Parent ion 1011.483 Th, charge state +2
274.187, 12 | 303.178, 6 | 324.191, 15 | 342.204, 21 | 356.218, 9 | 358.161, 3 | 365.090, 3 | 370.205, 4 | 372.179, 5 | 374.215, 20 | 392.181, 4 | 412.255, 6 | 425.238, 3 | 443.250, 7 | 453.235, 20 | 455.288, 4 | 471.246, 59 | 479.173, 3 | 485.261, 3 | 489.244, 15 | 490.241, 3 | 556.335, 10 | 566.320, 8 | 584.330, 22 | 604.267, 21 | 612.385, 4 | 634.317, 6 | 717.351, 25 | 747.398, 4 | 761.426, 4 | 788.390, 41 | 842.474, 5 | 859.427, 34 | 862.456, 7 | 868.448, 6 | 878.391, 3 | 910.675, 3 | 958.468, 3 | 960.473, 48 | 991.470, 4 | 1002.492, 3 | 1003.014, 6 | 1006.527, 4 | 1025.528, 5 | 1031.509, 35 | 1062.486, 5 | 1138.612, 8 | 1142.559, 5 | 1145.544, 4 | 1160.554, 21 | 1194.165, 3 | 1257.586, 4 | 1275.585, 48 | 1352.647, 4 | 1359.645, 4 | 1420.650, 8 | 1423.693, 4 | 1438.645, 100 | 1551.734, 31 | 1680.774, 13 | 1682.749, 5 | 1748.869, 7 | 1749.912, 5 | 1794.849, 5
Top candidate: EVLEIYDEATAALDDAGAR [weak]; else EVLELYDEATAALDDAGAR [weak]
Precursor neutral mass: 2020.951 Da
Peak labels under the best match: y14 (1438.645) | b4 (471.246) | y13 (1275.585) | y10 (960.473) | y8 (788.390) | y11 (1031.509) | y9 (859.427) | y15 (1551.734) | y7 (717.351) | b5 (584.330) | y12 (1160.554) | y6 (604.267) | b3 (342.204) | b4-18 (453.235) | y4 (374.215) | y5 (489.244) | b3-18 (324.191) | y16 (1680.774) | a5 (556.335) | internal LEI (356.218) | b5-18 (566.320) | y14-18 (1420.650) | a4 (443.250) | y3 (303.178) | y12-18 (1142.559) | b9 (1062.486) | b6 (747.398) | internal VLEI (455.288) | b10-18 (1145.544) | internal IYD (392.181) | b8 (991.470) | y13-18 (1257.586) | parent-18^2 (1002.492)

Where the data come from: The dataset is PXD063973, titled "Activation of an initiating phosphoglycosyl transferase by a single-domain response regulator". This sample is of Myxococcus xanthus DK 1622 origin. Sample details: strain: DK1622 background; material: cells. Digest: trypsin. Fragmentation: HCD; instrument: Orbitrap Exploris 480.